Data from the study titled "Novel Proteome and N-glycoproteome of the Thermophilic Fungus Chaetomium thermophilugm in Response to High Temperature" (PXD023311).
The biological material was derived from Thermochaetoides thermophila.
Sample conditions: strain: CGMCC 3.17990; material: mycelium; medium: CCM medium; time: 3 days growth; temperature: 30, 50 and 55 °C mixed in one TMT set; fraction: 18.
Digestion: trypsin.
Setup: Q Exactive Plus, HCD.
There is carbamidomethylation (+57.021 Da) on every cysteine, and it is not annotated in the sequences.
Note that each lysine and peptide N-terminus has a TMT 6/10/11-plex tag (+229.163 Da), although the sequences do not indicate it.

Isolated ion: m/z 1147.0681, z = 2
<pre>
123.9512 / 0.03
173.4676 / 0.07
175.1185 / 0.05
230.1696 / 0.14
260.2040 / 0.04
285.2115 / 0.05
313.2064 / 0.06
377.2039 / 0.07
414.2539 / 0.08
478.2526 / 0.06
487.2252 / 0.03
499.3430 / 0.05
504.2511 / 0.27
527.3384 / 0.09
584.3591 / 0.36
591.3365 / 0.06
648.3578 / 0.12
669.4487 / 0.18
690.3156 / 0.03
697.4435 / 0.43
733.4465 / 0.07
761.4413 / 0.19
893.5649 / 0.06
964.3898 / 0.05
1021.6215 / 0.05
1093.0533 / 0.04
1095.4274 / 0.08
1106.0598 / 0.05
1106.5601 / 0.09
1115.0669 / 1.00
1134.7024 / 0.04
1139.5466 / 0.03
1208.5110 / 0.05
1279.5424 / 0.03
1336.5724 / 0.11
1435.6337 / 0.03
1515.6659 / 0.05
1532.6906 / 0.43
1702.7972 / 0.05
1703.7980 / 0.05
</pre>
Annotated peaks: 175.1185 [y1+], 230.1696 [tag ion], 377.2039 [b1+], 414.2539 [b2-CH4SO+], 478.2526 [b2+], 487.2252 [y5-NH3+], 504.2511 [y5+], 527.3384 [b3-CH4SO+], 584.3591 [b4-CH4SO+], 591.3365 [b3+], 648.3578 [b4+], 690.3156 [y7+], 697.4435 [b5-CH4SO+], 733.4465 [a5+], 761.4413 [b5+], 893.5649 [b7-CH4SO+], 964.3898 [y9+], 1021.6215 [b9-CH4SO+], 1095.4274 [y10+], 1115.0669 [p-CH4SO++], 1134.7024 [b10-CH4SO+], 1208.5110 [y11+], 1279.5424 [y12+], 1336.5724 [y13+], 1435.6337 [y14+], 1515.6659 [y15-NH3+], 1532.6906 [y15+], 1702.7972 [y17+], 1703.7980 [y17+ isotope]
Likeliest peptide: M[Oxidation]TLGLPVGAIMNCADNSGAR [0.99]
Modified residues: oxidation on M1
Formula: C91[13C]4H162N27[15N]O31S3
Mass error: -0.5 ppm
Explained intensity: 86%
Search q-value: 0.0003
Source protein: 60S ribosomal protein l23-like protein (CTHT_0074440, G0SI44)
Protein positions: 15-34
Protein's organism: Chaetomium thermophilum
Order taken from the database: N12-C13, A14-D15, N16-A19